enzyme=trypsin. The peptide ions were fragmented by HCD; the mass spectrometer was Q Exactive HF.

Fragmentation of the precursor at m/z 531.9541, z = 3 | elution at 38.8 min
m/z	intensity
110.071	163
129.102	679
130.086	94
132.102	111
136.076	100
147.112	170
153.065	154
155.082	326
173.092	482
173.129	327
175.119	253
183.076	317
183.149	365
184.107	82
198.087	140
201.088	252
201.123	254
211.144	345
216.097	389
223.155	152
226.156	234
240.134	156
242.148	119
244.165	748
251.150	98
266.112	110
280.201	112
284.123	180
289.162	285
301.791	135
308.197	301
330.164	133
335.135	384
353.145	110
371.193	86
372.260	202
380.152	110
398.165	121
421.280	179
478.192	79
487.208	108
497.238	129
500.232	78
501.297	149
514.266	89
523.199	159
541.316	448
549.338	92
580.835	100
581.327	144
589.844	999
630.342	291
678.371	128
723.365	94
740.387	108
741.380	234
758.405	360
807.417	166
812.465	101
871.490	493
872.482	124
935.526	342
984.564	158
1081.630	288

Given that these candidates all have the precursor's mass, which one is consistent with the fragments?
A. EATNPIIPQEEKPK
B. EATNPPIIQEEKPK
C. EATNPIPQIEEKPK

EATNPPIIQEEKPK (B). Matches among the b and y ions: 10 for A, 13 for B and 11 for C.

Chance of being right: 0.99
Peak assignments:
| m/z | ion |
|---|---|
| 147.112 | y1+ |
| 244.165 | y2+ |
| 372.260 | y3+ |
| 501.297 | y4+ |
| 630.342 | y5+ |
| 758.405 | y6+ |
| 871.490 | y7+ |
| 984.564 | y8+ |
| 1081.630 | y9+ |
| 541.316 | y9++ |
| 589.844 | y10++ |
| 201.088 | b2+ |
| 723.365 | b7+ |
| 129.102 | y1-H2O+ |
| 130.086 | y1-NH3+ |
| 226.156 | y2-H2O+ |
| 242.148 | y4-H2O++ |
| 740.387 | y6-H2O+ |
| 741.380 | y6-NH3+ |
| 371.193 | y6-NH3++ |
| 580.835 | y10-H2O++ |
| 581.327 | y10-NH3++ |
| 183.076 | b2-H2O+ |
| 284.123 | b3-H2O+ |
| 398.165 | b4-H2O+ |
| 173.092 | a2+ |
| 183.149 | int(PI-CO) |
| 198.087 | int(TN-H2O) |
| 211.144 | int(PI) |
| 216.097 | int(TN) |
| 308.197 | int(PPI) |
| 421.280 | int(PPII) |
| 500.232 | int(IQEE) |
| 549.338 | int(PPIIQ) |